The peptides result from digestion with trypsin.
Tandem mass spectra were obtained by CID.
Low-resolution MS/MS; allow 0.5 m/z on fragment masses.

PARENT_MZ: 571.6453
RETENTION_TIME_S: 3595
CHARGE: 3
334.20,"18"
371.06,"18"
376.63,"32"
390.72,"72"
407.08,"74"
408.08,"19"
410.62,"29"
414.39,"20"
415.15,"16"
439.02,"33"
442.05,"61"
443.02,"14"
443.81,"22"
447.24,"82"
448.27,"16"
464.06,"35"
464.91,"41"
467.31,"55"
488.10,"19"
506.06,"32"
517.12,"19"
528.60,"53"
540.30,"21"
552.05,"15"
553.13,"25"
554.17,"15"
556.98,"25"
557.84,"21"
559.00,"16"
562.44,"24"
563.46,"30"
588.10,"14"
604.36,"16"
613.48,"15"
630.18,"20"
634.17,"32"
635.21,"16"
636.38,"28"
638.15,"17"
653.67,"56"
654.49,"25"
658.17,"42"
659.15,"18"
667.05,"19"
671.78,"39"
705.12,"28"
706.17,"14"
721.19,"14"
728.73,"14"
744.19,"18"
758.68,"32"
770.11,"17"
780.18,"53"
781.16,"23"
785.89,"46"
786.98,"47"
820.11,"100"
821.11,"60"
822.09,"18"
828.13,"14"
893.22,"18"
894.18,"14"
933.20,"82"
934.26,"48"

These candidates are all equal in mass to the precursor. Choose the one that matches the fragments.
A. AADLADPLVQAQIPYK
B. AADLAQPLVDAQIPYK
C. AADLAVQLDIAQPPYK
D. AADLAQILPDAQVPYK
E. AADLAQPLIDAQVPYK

AADLAQPLIDAQVPYK (E). How many b and y ions does each candidate match? 10 for A, 12 for B, 8 for C, 14 for D and 17 for E.

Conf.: high
Fragment annotation: b4 at 371.06, b8^2 at 390.72, y3 at 407.08, y3+i at 408.08, y7^2 at 410.62, b5 at 442.05, b5+i at 443.02, b9^2 at 447.24, y8^2 at 467.31, y4-H2O at 488.10, y4 at 506.06, b11^2 at 540.30, b6-H2O at 552.05, b12^2 at 604.36, y5 at 634.17, y5+i at 635.21, y11^2 at 636.38, b13^2 at 653.67, b7 at 667.05, y12^2 at 671.78, y6 at 705.12, y6+i at 706.17, y13^2 at 728.73, b8 at 780.18, b8+i at 781.16, y14^2 at 785.89, y7 at 820.11, y7+i at 821.11, b9 at 893.22, y8 at 933.20, y8+i at 934.26